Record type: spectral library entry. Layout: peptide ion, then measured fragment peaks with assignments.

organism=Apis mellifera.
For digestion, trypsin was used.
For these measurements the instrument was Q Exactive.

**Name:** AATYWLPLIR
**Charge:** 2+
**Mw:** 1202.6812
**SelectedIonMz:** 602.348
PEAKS
(1000.534 83)
(960.544 355)
(889.449 74)
(887.448 87)
(832.464 138)
(797.498 1000) y6
(733.399 324)
(611.420 290) y5
(498.338 506) y4
(489.230 275)
(481.314 89) y4-NH3
(479.357 85)
(472.248 67)
(461.238 77)
(447.213 64)
(412.184 53)
(373.185 199)
(361.241 72)
(361.184 73)
(358.203 41)
(357.180 44)
(344.151 52)
(331.198 52)
(315.200 53)
(288.202 50) y2
(265.115 65)
(263.244 45)
(260.197 45)
(244.127 61) b3
(237.123 156)
(229.118 47)
(228.134 87)
(226.119 170) b3-H2O
(217.133 191)
(211.145 72)
(203.102 61)
(201.122 69)
(200.657 273)
(200.634 314)
(200.138 75)
(199.107 41)
(197.129 70)
(190.051 45)
(187.143 192)
(186.123 72)
(185.092 150)
(183.149 87)
(175.118 283) y1
(175.104 93)
(171.112 44)
(169.133 68)
(159.091 147) Imm-W
(157.135 41)
(157.097 68)
(156.076 65)
(147.113 230)
(143.118 43)
(143.082 43) b2
(141.102 48)
(139.087 36)
(136.075 393) Imm-Y
(130.086 501)
(130.065 45)
(129.102 284)
(120.081 557)
(115.087 69) a2
(112.076 45)
(110.071 179)
Posterior probability: 0.99